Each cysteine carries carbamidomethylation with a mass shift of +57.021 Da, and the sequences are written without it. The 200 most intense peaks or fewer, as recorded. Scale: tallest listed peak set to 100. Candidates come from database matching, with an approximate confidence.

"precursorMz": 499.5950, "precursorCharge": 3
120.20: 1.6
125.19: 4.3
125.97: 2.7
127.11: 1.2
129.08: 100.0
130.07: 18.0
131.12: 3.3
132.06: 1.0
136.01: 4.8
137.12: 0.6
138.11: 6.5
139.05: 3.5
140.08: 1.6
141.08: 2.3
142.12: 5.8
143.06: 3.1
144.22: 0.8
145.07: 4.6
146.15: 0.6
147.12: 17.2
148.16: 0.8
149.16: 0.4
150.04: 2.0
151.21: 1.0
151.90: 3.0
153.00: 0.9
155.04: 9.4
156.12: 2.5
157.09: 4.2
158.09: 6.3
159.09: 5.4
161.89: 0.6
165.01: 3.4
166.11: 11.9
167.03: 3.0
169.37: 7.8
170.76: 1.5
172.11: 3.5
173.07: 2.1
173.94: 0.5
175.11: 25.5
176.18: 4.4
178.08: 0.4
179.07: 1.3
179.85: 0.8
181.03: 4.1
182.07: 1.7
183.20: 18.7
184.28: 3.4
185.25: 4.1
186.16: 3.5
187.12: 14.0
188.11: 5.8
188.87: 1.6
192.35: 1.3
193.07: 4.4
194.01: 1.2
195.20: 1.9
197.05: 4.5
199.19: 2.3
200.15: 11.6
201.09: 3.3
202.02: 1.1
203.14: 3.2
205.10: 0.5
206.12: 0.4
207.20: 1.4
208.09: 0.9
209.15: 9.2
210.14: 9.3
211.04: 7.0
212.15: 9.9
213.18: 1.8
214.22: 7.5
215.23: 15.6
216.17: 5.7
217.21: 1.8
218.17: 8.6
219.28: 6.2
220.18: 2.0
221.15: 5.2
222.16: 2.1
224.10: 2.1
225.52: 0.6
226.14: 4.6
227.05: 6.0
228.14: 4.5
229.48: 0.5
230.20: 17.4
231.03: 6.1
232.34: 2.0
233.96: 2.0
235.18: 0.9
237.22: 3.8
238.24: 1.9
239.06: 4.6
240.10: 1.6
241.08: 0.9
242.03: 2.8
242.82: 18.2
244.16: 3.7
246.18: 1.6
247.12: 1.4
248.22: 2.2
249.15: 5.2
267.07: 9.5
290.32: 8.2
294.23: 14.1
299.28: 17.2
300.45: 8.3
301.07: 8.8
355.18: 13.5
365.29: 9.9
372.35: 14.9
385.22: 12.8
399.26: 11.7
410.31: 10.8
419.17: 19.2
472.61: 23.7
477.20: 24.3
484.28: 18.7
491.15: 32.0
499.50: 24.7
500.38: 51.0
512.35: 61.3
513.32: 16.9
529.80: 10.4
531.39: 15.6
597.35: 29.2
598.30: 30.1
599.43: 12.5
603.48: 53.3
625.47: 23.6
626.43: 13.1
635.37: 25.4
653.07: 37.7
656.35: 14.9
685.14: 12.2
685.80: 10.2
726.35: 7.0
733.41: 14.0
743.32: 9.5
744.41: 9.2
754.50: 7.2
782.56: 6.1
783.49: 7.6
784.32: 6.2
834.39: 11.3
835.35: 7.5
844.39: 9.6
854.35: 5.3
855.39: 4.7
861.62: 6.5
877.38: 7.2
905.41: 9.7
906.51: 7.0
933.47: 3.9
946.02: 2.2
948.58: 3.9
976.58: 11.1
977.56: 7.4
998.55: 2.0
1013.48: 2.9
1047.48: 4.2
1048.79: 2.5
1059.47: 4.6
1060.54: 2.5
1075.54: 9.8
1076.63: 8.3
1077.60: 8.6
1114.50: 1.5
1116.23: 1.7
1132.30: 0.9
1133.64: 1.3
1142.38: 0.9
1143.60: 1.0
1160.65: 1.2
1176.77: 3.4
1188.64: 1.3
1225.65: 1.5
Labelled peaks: 147.12 y1 | 218.17 y2 | 355.18 y3 | 484.28 y4 | 656.35 y6 | 743.32 y7 | 372.35 y7++ | 399.26 b3 | 512.35 b4 | 625.47 b5 | 754.50 b6 | 1013.48 b9 | 129.08 y1-H2O | 200.15 b3++ or y2-H2O | 513.32 b4 iso1
Candidate: LRELIESGDEHAK (0.99)
Formula: C63H105N19O23
Explained intensity: 22%
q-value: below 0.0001
Species: Mycolicibacterium smegmatis
Neutral mass: 1495.763 Da
Order not fixed by the main ion series: L1-E3, G8-D9

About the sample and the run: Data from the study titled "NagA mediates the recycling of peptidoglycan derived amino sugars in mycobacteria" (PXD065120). organism=Mycolicibacterium smegmatis. The peptides result from digestion with trypsin. MS/MS acquired on Orbitrap Fusion. Fragment masses are of low resolution, good to about 0.5 m/z.